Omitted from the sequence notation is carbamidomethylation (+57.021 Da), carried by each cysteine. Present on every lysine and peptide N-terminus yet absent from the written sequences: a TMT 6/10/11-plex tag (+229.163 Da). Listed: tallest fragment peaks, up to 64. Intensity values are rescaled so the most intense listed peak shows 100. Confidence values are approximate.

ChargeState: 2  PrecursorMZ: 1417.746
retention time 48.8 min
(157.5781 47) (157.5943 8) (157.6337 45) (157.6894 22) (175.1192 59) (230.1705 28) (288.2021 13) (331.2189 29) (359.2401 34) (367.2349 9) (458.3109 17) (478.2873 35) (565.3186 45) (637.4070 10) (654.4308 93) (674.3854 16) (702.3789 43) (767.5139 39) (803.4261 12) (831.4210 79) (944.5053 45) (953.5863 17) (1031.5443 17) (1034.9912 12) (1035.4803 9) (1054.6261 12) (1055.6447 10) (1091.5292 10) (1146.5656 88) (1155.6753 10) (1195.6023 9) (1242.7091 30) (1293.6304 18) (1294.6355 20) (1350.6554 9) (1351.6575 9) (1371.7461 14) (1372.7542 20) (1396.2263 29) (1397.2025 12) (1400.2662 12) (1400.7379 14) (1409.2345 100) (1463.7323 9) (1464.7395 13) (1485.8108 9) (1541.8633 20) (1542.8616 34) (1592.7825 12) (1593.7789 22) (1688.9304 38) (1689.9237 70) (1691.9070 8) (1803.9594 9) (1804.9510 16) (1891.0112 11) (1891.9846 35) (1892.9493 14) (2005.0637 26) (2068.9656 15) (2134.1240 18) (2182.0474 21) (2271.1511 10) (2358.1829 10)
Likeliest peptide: TFSHELSDFGLESTTGEIPVVAIR (99%)
Mods: only the fixed ones
Share of listed intensity explained: 74%
Bonds covered: 21 of 23
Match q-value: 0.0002
Neutral mass: 2833.477 Da
Assigned peaks: 175.1192 = y1; 230.1705 = whole tag; 288.2021 = y2; 331.2189 = b1; 359.2401 = y3; 367.2349 = PVVA internal; 458.3109 = y4; 478.2873 = b2; 565.3186 = b3; 637.4070 = y6-NH3; 654.4308 = y6; 674.3854 = a4; 702.3789 = b4; 767.5139 = y7; 803.4261 = a5; 831.4210 = b5; 944.5053 = b6; 953.5863 = y9; 1031.5443 = b7; 1054.6261 = y10; 1146.5656 = b8; 1155.6753 = y11; 1242.7091 = y12; 1293.6304 = b9; 1294.6355 = b9 isotope; 1350.6554 = b10; 1351.6575 = b10 isotope; 1371.7461 = y13; 1372.7542 = y13 isotope; 1409.2345 = precursor-NH3^2+; 1463.7323 = b11; 1464.7395 = b11 isotope; 1541.8633 = y15; 1542.8616 = y15 isotope; 1592.7825 = b12; 1593.7789 = b12 isotope; 1688.9304 = y16; 1689.9237 = y16 isotope; 1803.9594 = y17; 1804.9510 = y17 isotope

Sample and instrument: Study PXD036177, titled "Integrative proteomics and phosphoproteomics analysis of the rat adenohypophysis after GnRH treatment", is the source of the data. The sample originates from Rattus norvegicus. Conditions of this sample: material: adenohypophysis; multiplexed conditions: negative control and GnRH (gonadorelin) treated. The enzyme used for digestion was trypsin. Spectra were acquired by HCD fragmentation; the instrument was Q Exactive HF.